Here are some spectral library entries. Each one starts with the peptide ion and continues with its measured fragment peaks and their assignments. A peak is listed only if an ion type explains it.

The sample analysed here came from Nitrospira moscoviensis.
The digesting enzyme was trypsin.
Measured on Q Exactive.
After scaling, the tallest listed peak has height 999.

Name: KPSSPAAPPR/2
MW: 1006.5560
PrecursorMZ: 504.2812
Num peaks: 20
70.07 265 imm. P
84.08 999 imm. K-NH3
101.11 75 a1
175.12 116 y1
209.13 62 b2-NH3
226.15 187 b2
240.13 38 b5-H2O++
254.11 95 internal PSS-H2O
272.12 39 internal PSS
304.68 54 y6++
339.19 42 y7-H2O++
352.20 94 y3-NH3
369.22 118 y3
495.28 53 parent-H2O++
495.77 70 parent-NH3++
511.30 58 y5
608.35 310 y6
695.37 116 y7
782.41 259 y8
879.46 331 y9
Probability: 0.99

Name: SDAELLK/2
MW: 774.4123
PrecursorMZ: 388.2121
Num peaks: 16
60.04 346 a1
84.04 59 imm. E-H2O
84.08 197 imm. K-NH3
86.10 999 imm. L/I
88.04 48 imm. D
102.05 92 imm. E
129.10 250 y1-H2O
130.09 158 y1-NH3
147.11 264 y1
175.07 196 a2
203.07 159 b2
260.20 128 y2
314.17 96 internal AEL
316.11 71 internal DAE
373.28 52 y3
573.36 104 y5
Probability: 0.98